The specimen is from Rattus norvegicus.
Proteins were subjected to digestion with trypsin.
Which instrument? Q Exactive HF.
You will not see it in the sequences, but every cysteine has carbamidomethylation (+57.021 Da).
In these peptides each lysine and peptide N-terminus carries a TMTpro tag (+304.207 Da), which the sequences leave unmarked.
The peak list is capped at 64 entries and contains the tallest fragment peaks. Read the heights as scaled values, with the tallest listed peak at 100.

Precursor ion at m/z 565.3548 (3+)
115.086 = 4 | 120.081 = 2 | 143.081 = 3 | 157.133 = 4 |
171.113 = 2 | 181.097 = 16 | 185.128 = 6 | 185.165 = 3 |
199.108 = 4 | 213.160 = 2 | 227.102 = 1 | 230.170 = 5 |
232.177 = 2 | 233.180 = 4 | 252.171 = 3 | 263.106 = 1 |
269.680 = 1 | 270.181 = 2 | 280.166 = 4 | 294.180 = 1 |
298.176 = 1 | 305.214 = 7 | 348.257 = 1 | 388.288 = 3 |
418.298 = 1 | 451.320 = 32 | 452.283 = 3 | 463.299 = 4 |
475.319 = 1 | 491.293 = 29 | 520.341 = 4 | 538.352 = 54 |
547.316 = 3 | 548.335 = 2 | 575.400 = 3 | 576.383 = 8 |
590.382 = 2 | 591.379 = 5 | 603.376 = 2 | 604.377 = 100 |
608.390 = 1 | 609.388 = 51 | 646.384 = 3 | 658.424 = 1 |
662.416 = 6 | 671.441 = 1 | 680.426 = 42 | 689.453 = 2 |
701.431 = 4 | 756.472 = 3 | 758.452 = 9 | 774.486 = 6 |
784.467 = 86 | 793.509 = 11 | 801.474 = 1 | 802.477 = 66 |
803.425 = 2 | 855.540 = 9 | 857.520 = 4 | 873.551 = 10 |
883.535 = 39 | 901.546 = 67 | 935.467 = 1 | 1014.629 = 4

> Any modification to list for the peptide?
Negative.

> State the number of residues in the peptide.
Length: 10 residues.

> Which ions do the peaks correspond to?
451.320 (y1), 538.352 (y2), 269.680 (y2²⁺), 609.388 (y3), 680.426 (y4), 793.509 (y5), 491.293 (b1), 604.377 (b2), 701.431 (b3), 802.477 (b4), 901.546 (b5), 1014.629 (b6), 520.341 (y2-H2O), 591.379 (y3-H2O), 662.416 (y4-H2O), 784.467 (b4-H2O), 883.535 (b5-H2O), 463.299 (a1), 576.383 (a2), 774.486 (a4), 873.551 (a5), 115.086 (internal AA-CO), 143.081 (internal AA), 157.133 (internal IA-CO), 171.113 (internal PT-CO), 181.097 (internal PT-H2O), 185.128 (internal IA), 185.165 (internal VI-CO), 199.108 (internal PT), 213.160 (internal VI), 280.166 (internal PTV-H2O), 298.176 (internal PTV), 305.214 (intact tag)

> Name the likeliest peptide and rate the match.
WLPTVIAASK
ID confidence: 99%

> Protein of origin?
Ubiquitin-like modifier-activating enzyme ATG7 (Atg7, Q641Y5), residues 478 to 487.

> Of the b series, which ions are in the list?
b1, b2, b3, b4, b5 and b6.

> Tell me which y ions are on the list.
y1, y2, y3, y4 and y5.

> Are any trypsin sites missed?
No missed sites.